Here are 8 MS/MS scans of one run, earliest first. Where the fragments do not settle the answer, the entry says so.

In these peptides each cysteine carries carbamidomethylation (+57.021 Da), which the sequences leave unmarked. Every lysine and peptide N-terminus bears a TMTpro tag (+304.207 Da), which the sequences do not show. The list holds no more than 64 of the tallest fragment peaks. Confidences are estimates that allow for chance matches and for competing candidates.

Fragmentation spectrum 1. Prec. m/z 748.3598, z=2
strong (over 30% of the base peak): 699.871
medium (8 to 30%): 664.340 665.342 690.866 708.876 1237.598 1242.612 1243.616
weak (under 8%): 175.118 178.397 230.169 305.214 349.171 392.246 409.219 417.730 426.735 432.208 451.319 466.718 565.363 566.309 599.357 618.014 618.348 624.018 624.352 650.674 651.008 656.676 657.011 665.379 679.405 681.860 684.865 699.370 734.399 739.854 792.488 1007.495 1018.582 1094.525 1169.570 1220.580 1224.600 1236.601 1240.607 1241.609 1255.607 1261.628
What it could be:
  SSSVS(+79.97)PSASFR - 90%
Interpreted peaks: 664.340 = y6; 734.399 = b5-H3PO4; 175.118 = y1; 699.370 = precursor-H3PO4^2; 392.246 = b1; 409.219 = y3; 305.214 = tag ion; 566.309 = b3; 665.379 = b4

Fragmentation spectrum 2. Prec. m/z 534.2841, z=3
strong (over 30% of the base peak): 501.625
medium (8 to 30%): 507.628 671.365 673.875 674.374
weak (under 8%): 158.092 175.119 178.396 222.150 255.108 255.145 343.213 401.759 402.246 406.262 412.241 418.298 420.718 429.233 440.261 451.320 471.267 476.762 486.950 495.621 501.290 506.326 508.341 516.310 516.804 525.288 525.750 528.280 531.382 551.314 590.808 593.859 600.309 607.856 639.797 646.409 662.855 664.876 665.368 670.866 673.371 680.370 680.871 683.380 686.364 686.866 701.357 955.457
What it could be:
  LIDRTES(+79.97)LNR - 98%
Interpreted peaks: 501.625 = precursor-H3PO4^3; 429.233 = y7-H3PO4^2; 175.119 = y1; 551.314 = b7-H3PO4^2; 664.876 = b9-H3PO4^2; 418.298 = b1; 646.409 = b3; 701.357 = y6-H3PO4; 607.856 = b8-H3PO4^2; 402.246 = y3; 516.804 = b6^2; 471.267 = y4-H3PO4; 401.759 = b4^2; 528.280 = precursor-H2O^3; 600.309 = b7^2; 531.382 = b2; 158.092 = y1-NH3

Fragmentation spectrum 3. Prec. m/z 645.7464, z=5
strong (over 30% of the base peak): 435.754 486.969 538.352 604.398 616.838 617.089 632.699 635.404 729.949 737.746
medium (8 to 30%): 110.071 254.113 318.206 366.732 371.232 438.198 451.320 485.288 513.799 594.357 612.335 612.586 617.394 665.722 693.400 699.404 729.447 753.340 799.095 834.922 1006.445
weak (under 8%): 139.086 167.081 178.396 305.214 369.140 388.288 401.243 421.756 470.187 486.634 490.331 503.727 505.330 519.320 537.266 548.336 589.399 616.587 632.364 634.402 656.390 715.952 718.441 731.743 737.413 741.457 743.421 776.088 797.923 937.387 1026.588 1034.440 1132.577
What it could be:
  SLVHEVGKPPQDVTDDS(+79.97)PPSK - 95%
Interpreted peaks: 635.404 = y3; 729.949 = b8^2; 486.969 = b8^3; 435.754 = b5^2; 632.699 = b12^3; 538.352 = y2; 737.746 = b15^3; 604.398 = b3; 665.722 = b13^3; 371.232 = b4^2; 451.320 = y1; 366.732 = y4^2; 485.288 = b6^2; 438.198 = internal-PPQD; 318.206 = y3^2; 513.799 = b7^2; 110.071 = imm. H; 834.922 = y13-H3PO4^2; 699.404 = b14^3; 617.394 = y3-H2O; 594.357 = b11^3; 505.330 = b2; 490.331 = internal-GK; 718.441 = internal-EVGK; 519.320 = b9^3; 589.399 = internal-VGK; 537.266 = internal-PPQDV; 401.243 = y5-H3PO4^2; 741.457 = b4; 305.214 = tag ion; 1026.588 = b7; 1132.577 = y8-H3PO4; 776.088 = b16^3

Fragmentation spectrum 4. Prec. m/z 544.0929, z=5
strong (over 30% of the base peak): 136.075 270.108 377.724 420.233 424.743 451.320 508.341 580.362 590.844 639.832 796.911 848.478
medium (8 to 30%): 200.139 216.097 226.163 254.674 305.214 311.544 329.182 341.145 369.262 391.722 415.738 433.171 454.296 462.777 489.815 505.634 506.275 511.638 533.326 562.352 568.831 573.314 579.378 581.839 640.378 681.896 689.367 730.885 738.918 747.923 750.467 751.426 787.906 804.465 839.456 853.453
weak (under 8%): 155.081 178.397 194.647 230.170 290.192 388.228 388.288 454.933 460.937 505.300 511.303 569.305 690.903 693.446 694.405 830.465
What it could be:
  KTS(+79.97)ASDVTNIYPGDAGK - 80%
  KT(+79.97)SASDVTNIYPGDAGK - 15%
Localization is not certain.
Interpreted peaks for the leading candidate: 508.341 = y2; 451.320 = y1; 639.832 = b6^2; 590.844 = b6-H3PO4^2; 270.108 = internal-PGD; 796.911 = b9^2; 848.478 = y6; 424.743 = y6^2; 136.075 = imm. Y; 747.923 = b9-H3PO4^2; 533.326 = b5-H3PO4^2; 689.367 = b7^2; 730.885 = b8-H2O^2; 579.378 = y3; 226.163 = y1^2; 787.906 = b9-H2O^2; 305.214 = tag ion; 216.097 = internal-TN; 853.453 = b10^2; 506.275 = y7^2; 454.296 = b3-H3PO4^2; 489.815 = b4-H3PO4^2; 254.674 = y2^2; 640.378 = b7-H3PO4^2; 751.426 = y5; 804.465 = b10-H3PO4^2; 433.171 = internal-YPGD; 329.182 = internal-TNI; 341.145 = internal-PGDA; 369.262 = b1^2; 573.314 = b5-H2O^2; 415.738 = y6-H2O^2; 562.352 = y3-NH3; 694.405 = y4; 830.465 = y6-H2O; 690.903 = b8-H3PO4^2; 155.081 = internal-PG; 290.192 = y3^2

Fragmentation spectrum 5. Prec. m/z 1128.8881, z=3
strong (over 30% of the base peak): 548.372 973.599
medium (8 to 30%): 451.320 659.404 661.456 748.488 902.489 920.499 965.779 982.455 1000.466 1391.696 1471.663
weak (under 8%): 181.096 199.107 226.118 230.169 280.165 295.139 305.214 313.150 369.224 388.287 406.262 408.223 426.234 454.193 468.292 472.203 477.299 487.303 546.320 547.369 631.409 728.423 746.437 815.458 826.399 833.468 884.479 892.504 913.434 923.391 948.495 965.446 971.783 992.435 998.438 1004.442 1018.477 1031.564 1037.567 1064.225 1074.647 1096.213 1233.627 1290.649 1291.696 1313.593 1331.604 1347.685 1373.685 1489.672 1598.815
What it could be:
  TAS(+79.97)ISSSPSEGTPTVGSYGCTPQSLPK - 98%
Interpreted peaks: 548.372 = y2; 973.599 = y6; 659.404 = b4-H3PO4; 920.499 = b7-H3PO4; 748.488 = y4; 1391.696 = b12-H3PO4; 451.320 = y1; 661.456 = y3; 1000.466 = b7-H2O; 1471.663 = b12-H2O; 546.320 = b3-H3PO4; 226.118 = internal-PQ; 1291.696 = y9; 1074.647 = y7; 313.150 = internal-PQS; 1233.627 = b10-H3PO4; 181.096 = internal-TP-H2O; 1598.815 = y12; 826.399 = b5-H2O; 295.139 = internal-PQS-H2O; 487.303 = y6^2; 406.262 = b1; 913.434 = b6-H2O; 833.468 = b6-H3PO4; 1331.604 = b10; 477.299 = b2; 746.437 = b5-H3PO4; 1290.649 = b11-H3PO4; 1018.477 = b7; 426.234 = internal-PQSL; 948.495 = y15^2; 199.107 = internal-TP; 305.214 = tag ion; 1489.672 = b12; 1313.593 = b10-H2O; 472.203 = internal-PSEGT

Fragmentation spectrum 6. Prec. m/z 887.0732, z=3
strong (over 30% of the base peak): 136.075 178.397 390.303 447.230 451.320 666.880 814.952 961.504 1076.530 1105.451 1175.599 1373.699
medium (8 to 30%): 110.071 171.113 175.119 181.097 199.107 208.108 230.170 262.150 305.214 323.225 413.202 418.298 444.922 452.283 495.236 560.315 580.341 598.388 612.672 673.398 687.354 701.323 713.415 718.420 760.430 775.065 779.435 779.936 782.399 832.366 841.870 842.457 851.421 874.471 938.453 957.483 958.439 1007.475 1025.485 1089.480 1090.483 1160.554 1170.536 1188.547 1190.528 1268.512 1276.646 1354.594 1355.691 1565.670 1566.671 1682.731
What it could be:
  FQSDS(+79.97)SSYPTVDSNSLLGQSR - 75%
  FQSDSS(+79.97)SYPTVDSNSLLGQSR - 10%
  anything else - 15%
Localization is not certain.
Interpreted peaks for the leading candidate: 1373.699 = y13; 1076.530 = y10; 136.075 = imm. Y; 961.504 = y9; 447.230 = y4; 1105.451 = b7-H2O; 1175.599 = y11; 1188.547 = b8-H3PO4; 1276.646 = y12; 580.341 = b2; 1025.485 = b7-H3PO4; 560.315 = y5; 687.354 = y13^2; 760.430 = y7; 181.097 = internal-PT-H2O; 452.283 = b1; 1566.671 = b11-NH3; 1268.512 = b8-H2O; 851.421 = b5-H3PO4; 782.399 = b4; 199.107 = internal-PT; 305.214 = tag ion; 673.398 = y6; 1565.670 = b11-H2O; 171.113 = internal-LG; 938.453 = b6-H3PO4; 413.202 = internal-PTVD; 175.119 = y1; 874.471 = y8; 1355.691 = y13-H2O; 262.150 = y2

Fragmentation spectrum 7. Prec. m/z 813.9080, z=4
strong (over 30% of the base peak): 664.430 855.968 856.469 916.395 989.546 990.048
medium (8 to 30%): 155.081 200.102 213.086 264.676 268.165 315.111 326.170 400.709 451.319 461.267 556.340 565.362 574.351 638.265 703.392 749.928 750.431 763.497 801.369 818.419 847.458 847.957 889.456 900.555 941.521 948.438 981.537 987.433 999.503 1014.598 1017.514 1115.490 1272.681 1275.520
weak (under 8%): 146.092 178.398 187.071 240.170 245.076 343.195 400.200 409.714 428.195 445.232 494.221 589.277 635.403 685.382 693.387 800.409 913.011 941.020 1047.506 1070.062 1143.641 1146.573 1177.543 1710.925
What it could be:
  SS(+79.97)IEDAQCPGLPDLIEENHVVNK - 55%
  S(+79.97)SIEDAQCPGLPDLIEENHVVNK - 45%
Localization is not certain.
Interpreted peaks for the leading candidate: 856.469 = y12^2 isotope; 990.048 = y15^2 isotope; 855.968 = y12^2; 664.430 = y3; 989.546 = y15^2; 916.395 = b5; 1115.490 = b7; 565.362 = y2; 574.351 = b3-H3PO4; 155.081 = internal-PG; 987.433 = b6; 763.497 = y4; 315.111 = internal-CPG; 451.319 = y1; 818.419 = b5-H3PO4; 1017.514 = b7-H3PO4; 847.957 = y12-NH3^2 isotope; 801.369 = b4; 326.170 = internal-LPD; 1272.681 = y8; 889.456 = b6-H3PO4; 900.555 = y5; 268.165 = internal-PGL; 941.521 = y14^2 isotope; 1014.598 = y6; 847.458 = y12-NH3^2; 750.431 = y10^2 isotope; 703.392 = b4-H3PO4; 749.928 = y10^2; 213.086 = internal-PD; 200.102 = internal-AQ; 1275.520 = b8; 461.267 = b2-H3PO4; 693.387 = y9^2; 941.020 = y14^2; 1143.641 = y7; 245.076 = internal-ED; 1710.925 = y12; 1177.543 = b8-H3PO4; 187.071 = internal-DA; 428.195 = internal-CPGL

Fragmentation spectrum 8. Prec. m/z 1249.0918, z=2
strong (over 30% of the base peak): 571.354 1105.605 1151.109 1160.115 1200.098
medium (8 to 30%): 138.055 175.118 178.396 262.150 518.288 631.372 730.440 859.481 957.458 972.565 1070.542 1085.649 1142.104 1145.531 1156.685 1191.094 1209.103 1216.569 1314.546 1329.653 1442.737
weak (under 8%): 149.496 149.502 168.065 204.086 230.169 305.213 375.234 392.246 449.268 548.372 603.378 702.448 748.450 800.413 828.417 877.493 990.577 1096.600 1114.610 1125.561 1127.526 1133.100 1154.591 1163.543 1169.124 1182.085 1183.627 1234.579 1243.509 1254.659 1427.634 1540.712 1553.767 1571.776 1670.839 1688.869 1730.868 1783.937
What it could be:
  SGS(+79.97)IVELIAGGGSSCS(+79.97)PVLSR - 75%
  SGS(+79.97)IVELIAGGGSS(+79.97)CSPVLSR - 10%
  SGS(+79.97)IVELIAGGGS(+79.97)SCSPVLSR - 10%
Localization is not certain.
Interpreted peaks for the leading candidate: 1200.098 = precursor-H3PO4^2; 571.354 = y5; 972.565 = b7-H3PO4; 859.481 = b6-H3PO4; 1216.569 = y13-H3PO4; 1085.649 = b8-H3PO4; 518.288 = b3-H3PO4; 262.150 = y2; 631.372 = b4-H3PO4; 1145.531 = y12-H3PO4; 730.440 = b5-H3PO4; 957.458 = b6; 1070.542 = b7; 1442.737 = y15-H3PO4; 1156.685 = b9-H3PO4; 175.118 = y1; 1314.546 = y13; 1329.653 = y14-H3PO4; 1183.627 = b8; 375.234 = y3; 1571.776 = y16-H3PO4; 392.246 = b1; 1670.839 = y17-H3PO4; 828.417 = b5; 449.268 = b2; 1540.712 = y15; 1243.509 = y12; 1254.659 = b9; 1427.634 = y14; 800.413 = y7-H3PO4; 1783.937 = y18-H3PO4; 305.213 = tag ion

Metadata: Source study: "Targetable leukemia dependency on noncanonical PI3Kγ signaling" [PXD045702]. The sample under study is from Homo sapiens. The study examines the dependency of acute leukemia cells on noncanonical PI3Kγ signaling, including PAK1 as a substrate, and the effects of the PI3Kγ inhibitor eganelisib. These runs are two injections of one TMTpro-18plex multiplexed phosphopeptide-enriched sample, so the conditions are mixed within each run. Urea lysis, reduction/alkylation, LysC/trypsin digestion, TMTpro-18plex labelling, Fe-NTA phosphopeptide enrichment (mini-phos), StageTip desalting; nanoLC on Accucore C18 column, Orbitrap Fusion Lumos with FAIMSpro, high-resolution MS2. The sample: extract: phosphopeptide enrichment (Fe-NTA). Protease used: trypsin. The peptide ions were fragmented by HCD; the mass spectrometer was Orbitrap Fusion Lumos.